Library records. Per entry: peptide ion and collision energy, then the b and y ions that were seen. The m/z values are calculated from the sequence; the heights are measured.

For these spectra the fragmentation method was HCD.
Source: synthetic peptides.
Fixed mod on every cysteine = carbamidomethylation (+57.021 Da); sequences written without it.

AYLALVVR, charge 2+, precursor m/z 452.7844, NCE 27
```text
peak 175.12 8 "y(1)"
peak 235.11 79 "b(2)"
peak 243.67 2 "y(4)^2"
peak 274.19 7 "y(2)"
peak 279.19 1 "y(5)^2"
peak 335.73 5 "y(6)^2"
peak 348.19 23 "b(3)"
peak 373.26 21 "y(3)"
peak 417.27 1 "y(7)^2"
peak 419.23 6 "b(4)"
peak 486.34 49 "y(4)"
peak 532.31 1 "b(5)"
peak 557.38 100 "y(5)"
peak 631.38 1 "b(6)"
peak 670.46 98 "y(6)"
peak 833.52 3 "y(7)"
```

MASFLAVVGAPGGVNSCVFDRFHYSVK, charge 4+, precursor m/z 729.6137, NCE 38
```text
peak 147.11 100 "y(1)"
peak 203.08 31 "b(2)"
peak 246.18 29 "y(2)"
peak 290.12 16 "b(3)"
peak 333.21 58 "y(3)"
peak 437.19 10 "b(4)"
peak 496.28 66 "y(4)"
peak 550.27 19 "b(5)"
peak 599.80 7 "y(9)^2"
peak 621.31 56 "b(6)"
peak 633.34 23 "y(5)"
peak 649.34 13 "y(10)^2"
peak 656.98 17 "y(17)^3"
peak 720.37 55 "b(7)"
peak 772.87 12 "y(12)^2"
peak 829.89 24 "y(13)^2"
peak 876.46 9 "b(9)"
peak 879.43 9 "y(14)^2"
peak 907.94 20 "y(15)^2"
peak 984.97 64 "y(17)^2"
peak 1020.49 7 "y(18)^2"
peak 1049.00 7 "y(19)^2"
peak 1051.53 13 "y(8)"
peak 1183.59 8 "y(22)^2"
peak 1198.60 30 "y(9)"
peak 1297.67 13 "y(10)"
peak 1457.70 14 "y(11)"
peak 1544.73 18 "y(12)"
peak 1658.77 10 "y(13)"
```

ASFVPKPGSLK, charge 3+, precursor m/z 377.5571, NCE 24
```text
peak 147.11 4 "y(1)"
peak 159.08 20 "b(2)"
peak 251.16 4 "y(5)^2"
peak 260.20 1 "y(2)"
peak 306.14 4 "b(3)"
peak 315.20 2 "y(6)^2"
peak 363.73 100 "y(7)^2"
peak 404.25 2 "y(4)"
peak 405.21 1 "b(4)"
peak 413.26 32 "y(8)^2"
peak 486.80 25 "y(9)^2"
peak 501.30 48 "y(5)"
peak 530.31 36 "y(10)^2"
peak 629.40 5 "y(6)"
peak 726.45 89 "y(7)"
peak 825.52 4 "y(8)"
```

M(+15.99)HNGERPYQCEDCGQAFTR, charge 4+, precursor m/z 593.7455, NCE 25
```text
peak 175.12 12 "y(1)"
peak 276.17 18 "y(2)"
peak 285.10 13 "b(2)"
peak 423.24 54 "y(3)"
peak 430.51 10 "b(10)^3"
peak 494.27 100 "y(4)"
peak 511.87 9 "b(12)^3"
peak 565.25 56 "b(9)^2"
peak 622.33 13 "y(5)"
peak 645.26 30 "b(10)^2"
peak 650.58 9 "b(16)^3"
peak 679.35 47 "y(6)"
peak 709.78 23 "b(11)^2"
peak 767.30 47 "b(12)^2"
peak 767.81 52 "y(12)^2"
peak 847.31 23 "b(13)^2"
peak 875.82 31 "b(14)^2"
peak 939.85 16 "b(15)^2"
peak 954.41 14 "y(8)"
```

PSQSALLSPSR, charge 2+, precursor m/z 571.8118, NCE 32
```text
peak 175.12 8 "y(1)"
peak 185.09 25 "b(2)"
peak 262.15 2 "y(2)"
peak 313.15 21 "b(3)"
peak 359.20 25 "y(3)"
peak 400.18 11 "b(4)"
peak 446.24 65 "y(4)"
peak 471.22 8 "b(5)"
peak 479.77 2 "y(9)^2"
peak 559.32 67 "y(5)"
peak 584.30 8 "b(6)"
peak 672.40 62 "y(6)"
peak 697.39 3 "b(7)"
peak 743.44 51 "y(7)"
peak 784.42 2 "b(8)"
peak 830.47 100 "y(8)"
peak 958.53 45 "y(9)"
peak 1045.56 70 "y(10)"
```

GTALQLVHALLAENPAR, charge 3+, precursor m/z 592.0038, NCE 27
```text
peak 159.08 20 "b(2)"
peak 172.11 2 "y(3)^2"
peak 175.12 6 "y(1)"
peak 229.13 2 "y(4)^2"
peak 230.11 9 "b(3)"
peak 293.65 2 "y(5)^2"
peak 329.17 5 "y(6)^2"
peak 343.21 30 "y(3)"
peak 385.71 8 "y(7)^2"
peak 410.74 5 "b(8)^2"
peak 446.26 11 "b(9)^2"
peak 457.25 38 "y(4)"
peak 471.26 4 "b(5)"
peak 502.80 6 "b(10)^2"
peak 546.30 40 "y(10)^2"
peak 559.34 5 "b(11)^2"
peak 584.34 3 "b(6)"
peak 586.29 47 "y(5)"
peak 594.86 3 "b(12)^2"
peak 595.84 23 "y(11)^2"
peak 652.38 33 "y(12)^2"
peak 657.33 92 "y(6)"
peak 683.41 2 "b(7)"
peak 716.40 84 "b(14)^2"
peak 716.41 84 "y(13)^2"
peak 770.42 64 "y(7)"
peak 772.95 73 "y(14)^2"
peak 800.45 4 "b(16)^2"
peak 808.47 100 "y(15)^2"
peak 820.47 3 "b(8)"
peak 883.50 17 "y(8)"
peak 891.50 25 "b(9)"
peak 954.54 18 "y(9)"
peak 1004.59 27 "b(10)"
peak 1091.60 15 "y(10)"
peak 1117.67 8 "b(11)"
peak 1188.71 2 "b(12)"
peak 1190.66 5 "y(11)"
peak 1303.75 1 "y(12)"
```

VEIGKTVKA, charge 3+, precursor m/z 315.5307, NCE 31
```text
peak 218.15 100 "y(2)"
peak 229.12 25 "b(2)"
peak 317.22 25 "y(3)"
peak 358.74 12 "y(7)^2"
peak 418.27 37 "y(4)"
peak 546.36 11 "y(5)"
peak 603.38 63 "y(6)"
```

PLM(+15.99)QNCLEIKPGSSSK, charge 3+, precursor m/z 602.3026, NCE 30
```text
peak 147.11 15 "y(1)"
peak 211.14 27 "b(2)"
peak 234.14 8 "y(2)"
peak 281.65 4 "y(6)^2"
peak 321.18 3 "y(3)"
peak 345.69 6 "y(7)^2"
peak 358.18 12 "b(3)"
peak 402.23 6 "y(8)^2"
peak 408.21 2 "y(4)"
peak 465.23 5 "y(5)"
peak 466.76 2 "y(9)^2"
peak 486.24 6 "b(4)"
peak 523.30 4 "y(10)^2"
peak 562.28 100 "y(6)"
peak 600.28 8 "b(5)"
peak 603.31 86 "y(11)^2"
peak 660.33 12 "y(12)^2"
peak 690.38 24 "y(7)"
peak 724.36 16 "y(13)^2"
peak 760.31 14 "b(6)"
peak 786.38 2 "b(14)^2"
peak 797.88 40 "y(14)^2"
peak 803.46 17 "y(8)"
peak 829.90 2 "b(15)^2"
peak 854.42 17 "y(15)^2"
peak 873.40 5 "b(7)"
peak 932.50 16 "y(9)"
peak 1002.44 14 "b(8)"
peak 1045.59 5 "y(10)"
peak 1115.52 6 "b(9)"
peak 1319.66 2 "y(12)"
```

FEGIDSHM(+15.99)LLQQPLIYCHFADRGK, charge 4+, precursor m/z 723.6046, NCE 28
```text
peak 147.11 6 "y(1)"
peak 159.09 9 "y(4)^3"
peak 277.12 56 "b(2)"
peak 334.14 18 "b(3)"
peak 360.24 8 "y(3)"
peak 447.22 3 "b(4)"
peak 467.19 4 "b(8)^2"
peak 492.92 16 "y(12)^3"
peak 523.73 6 "b(9)^2"
peak 546.30 5 "y(5)"
peak 577.26 13 "y(9)^2"
peak 633.81 9 "y(10)^2"
peak 644.31 12 "b(11)^2"
peak 690.35 10 "y(11)^2"
peak 693.37 7 "y(6)"
peak 702.69 13 "y(17)^3"
peak 708.33 17 "b(12)^2"
peak 738.87 100 "y(12)^2"
peak 748.38 9 "y(18)^3"
peak 777.39 14 "y(19)^3"
peak 802.90 17 "y(13)^2"
peak 813.40 9 "b(14)^2"
peak 815.73 17 "y(20)^3"
peak 866.93 20 "y(14)^2"
peak 872.43 98 "y(22)^3"
peak 915.45 40 "y(23)^3"
peak 915.77 24 "b(23)^3"
peak 923.48 10 "y(15)^2"
peak 980.02 12 "y(16)^2"
peak 1046.46 7 "b(9)"
peak 1153.52 8 "y(9)"
peak 1159.55 7 "b(10)"
```

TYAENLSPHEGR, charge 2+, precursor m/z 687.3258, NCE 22
```text
peak 175.12 2 "y(1)"
peak 232.14 19 "y(2)"
peak 265.12 26 "b(2)"
peak 336.16 18 "b(3)"
peak 361.18 8 "y(3)"
peak 455.23 5 "y(8)^2"
peak 465.20 15 "b(4)"
peak 498.24 5 "y(4)"
peak 519.75 15 "y(9)^2"
peak 555.27 71 "y(10)^2"
peak 579.24 9 "b(5)"
peak 595.29 82 "y(5)"
peak 636.80 10 "y(11)^2"
peak 682.33 100 "y(6)"
peak 692.33 26 "b(6)"
peak 779.36 16 "b(7)"
peak 795.41 19 "y(7)"
peak 909.45 31 "y(8)"
peak 1013.47 4 "b(9)"
peak 1038.50 17 "y(9)"
peak 1109.53 30 "y(10)"
peak 1142.51 12 "b(10)"
peak 1199.53 2 "b(11)"
```

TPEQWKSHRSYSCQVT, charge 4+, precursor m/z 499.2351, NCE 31
```text
peak 110.07 8 "imm H"
peak 120.07 100 "y(1)"
peak 199.11 14 "b(2)"
peak 219.13 10 "y(2)"
peak 328.15 4 "b(3)"
peak 385.70 3 "b(6)^2"
peak 456.21 7 "b(4)"
peak 496.57 18 "b(12)^3"
peak 507.22 10 "y(4)"
peak 513.58 8 "y(12)^3"
peak 549.92 44 "b(13)^3"
peak 556.26 54 "y(13)^3"
peak 575.79 4 "b(9)^2"
peak 592.60 29 "b(14)^3"
peak 625.62 9 "b(15)^3"
peak 642.29 4 "b(5)"
peak 700.84 3 "b(11)^2"
peak 744.35 17 "b(12)^2"
peak 769.86 6 "y(12)^2"
peak 770.38 7 "b(6)"
peak 824.37 36 "b(13)^2"
peak 833.89 18 "y(13)^2"
peak 888.40 42 "b(14)^2"
peak 898.41 7 "y(14)^2"
```

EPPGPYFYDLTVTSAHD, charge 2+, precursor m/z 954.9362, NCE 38
```text
peak 227.10 12 "b(2)"
peak 271.10 100 "y(2)"
peak 342.14 29 "y(3)"
peak 429.17 26 "y(4)"
peak 530.22 43 "y(5)"
peak 629.29 19 "y(6)"
peak 730.34 17 "y(7)"
peak 843.42 11 "y(8)"
peak 890.41 12 "y(16)^2"
peak 958.45 11 "y(9)"
peak 1121.51 19 "y(10)"
peak 1682.77 10 "y(15)"
```

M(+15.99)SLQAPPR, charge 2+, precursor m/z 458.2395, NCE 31
```text
peak 175.12 44 "y(1)"
peak 235.07 21 "b(2)"
peak 272.17 100 "y(2)"
peak 348.16 18 "b(3)"
peak 369.22 46 "y(3)"
peak 440.26 48 "y(4)"
peak 568.32 48 "y(5)"
peak 681.40 20 "y(6)"
```